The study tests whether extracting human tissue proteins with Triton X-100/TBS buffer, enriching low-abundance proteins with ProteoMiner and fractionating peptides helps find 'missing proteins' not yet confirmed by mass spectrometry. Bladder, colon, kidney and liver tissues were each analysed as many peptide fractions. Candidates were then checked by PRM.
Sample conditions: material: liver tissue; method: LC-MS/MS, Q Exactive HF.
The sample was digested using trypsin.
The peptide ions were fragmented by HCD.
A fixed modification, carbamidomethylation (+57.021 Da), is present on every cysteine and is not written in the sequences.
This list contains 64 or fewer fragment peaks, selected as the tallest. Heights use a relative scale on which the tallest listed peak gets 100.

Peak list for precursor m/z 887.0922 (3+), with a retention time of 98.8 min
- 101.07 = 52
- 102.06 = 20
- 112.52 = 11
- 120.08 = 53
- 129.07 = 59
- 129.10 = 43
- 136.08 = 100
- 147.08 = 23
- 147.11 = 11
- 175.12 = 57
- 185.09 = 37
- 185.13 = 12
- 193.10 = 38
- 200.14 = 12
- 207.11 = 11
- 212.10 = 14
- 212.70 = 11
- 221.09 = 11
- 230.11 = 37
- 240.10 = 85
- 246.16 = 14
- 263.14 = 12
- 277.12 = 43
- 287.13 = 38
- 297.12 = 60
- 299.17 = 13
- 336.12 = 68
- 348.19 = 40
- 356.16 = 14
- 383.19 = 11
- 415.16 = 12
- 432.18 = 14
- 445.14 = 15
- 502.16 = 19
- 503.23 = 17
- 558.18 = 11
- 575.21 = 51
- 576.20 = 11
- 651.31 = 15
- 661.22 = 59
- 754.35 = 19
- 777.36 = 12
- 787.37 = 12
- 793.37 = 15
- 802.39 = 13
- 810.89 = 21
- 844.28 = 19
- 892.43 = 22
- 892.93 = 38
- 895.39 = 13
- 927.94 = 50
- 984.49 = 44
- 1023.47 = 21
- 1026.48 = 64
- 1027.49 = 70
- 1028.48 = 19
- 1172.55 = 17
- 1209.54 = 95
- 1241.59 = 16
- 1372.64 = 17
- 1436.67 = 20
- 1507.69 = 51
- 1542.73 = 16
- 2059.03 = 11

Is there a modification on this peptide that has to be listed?
Yes (deamidation on Q15).

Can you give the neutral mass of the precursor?
2658.255 Da = 3 × (m/z − 1.00728).

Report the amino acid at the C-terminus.
Arginine [R].

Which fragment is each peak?
y1 +R = 175.12, y2 +A = 246.16, y5 +FEE = 651.31, y7 +ED = 895.39, y8 +K = 1023.47, y10 +GQ(deam) = 1209.54, y12 +NI = 1436.67, y13 +A = 1507.69, y13++ = 754.35, y14++ +L = 810.89, y15++ +Y = 892.43, y16++ +A = 927.94, y17++ +I = 984.49, y8-H2O++ = 503.23, y14-NH3++ = 802.39, b2-H2O = 240.10, b3-H2O = 297.12, b5-H2O = 575.21, b5-NH3 = 576.20, b7-H2O = 787.37, a1 = 102.06, a2 = 230.11, a3 = 287.13, internal IA = 185.13, internal GY-CO = 193.10, internal GY = 221.09, internal FE = 277.12, internal LAN = 299.17, internal GYD = 336.12, internal IAY = 348.19, Imm-Q = 101.07, Imm-F = 120.08, Imm-Y = 136.08, y15++ isotope = 892.93

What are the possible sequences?
EQGYDVIAYLANIGQ(deam)KEDFEEAR (0.98)

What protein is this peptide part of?
Argininosuccinate synthase (ASS1, P00966), residues 26 to 48.

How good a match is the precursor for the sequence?
The calculated m/z is 887.0889, so the error is +3.7 ppm.